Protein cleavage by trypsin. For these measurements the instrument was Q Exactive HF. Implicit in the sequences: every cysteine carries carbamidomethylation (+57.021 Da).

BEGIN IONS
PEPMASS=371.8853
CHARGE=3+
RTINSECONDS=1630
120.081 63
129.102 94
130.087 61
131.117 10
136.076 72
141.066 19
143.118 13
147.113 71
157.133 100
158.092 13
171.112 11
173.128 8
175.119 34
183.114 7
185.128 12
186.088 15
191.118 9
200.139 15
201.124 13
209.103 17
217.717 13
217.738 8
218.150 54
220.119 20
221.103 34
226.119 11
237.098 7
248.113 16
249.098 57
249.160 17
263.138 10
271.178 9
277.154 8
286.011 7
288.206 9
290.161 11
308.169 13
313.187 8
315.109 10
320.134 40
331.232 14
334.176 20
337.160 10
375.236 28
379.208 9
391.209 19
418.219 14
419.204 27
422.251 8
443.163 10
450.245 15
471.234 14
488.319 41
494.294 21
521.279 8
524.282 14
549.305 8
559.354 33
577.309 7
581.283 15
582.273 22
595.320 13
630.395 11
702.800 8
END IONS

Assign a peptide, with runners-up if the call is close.
ALQHAVYIAK (0.99)

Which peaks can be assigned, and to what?
* 147.11 = y1
* 218.15 = y2
* 331.23 = y3
* 494.29 = y4
* 185.13 = b2
* 313.19 = b3
* 450.25 = b4
* 521.28 = b5
* 129.10 = y1-H2O
* 130.09 = y1-NH3
* 200.14 = y2-H2O
* 201.12 = y2-NH3
* 157.13 = a2
* 422.25 = a4
* 308.17 = int(HAV)
* 334.18 = int(AVY)
* 337.16 = int(QHA)
* 379.21 = int(LQH)
* 471.23 = int(HAVY)
* 136.08 = imm(Y)
Another precursor seems to contribute: GGAALSIR, charge 2, m/z 372.72; its peaks: y1 175.12, b3 186.09, y3 375.24, y4 488.32, y5 559.35, y6 630.40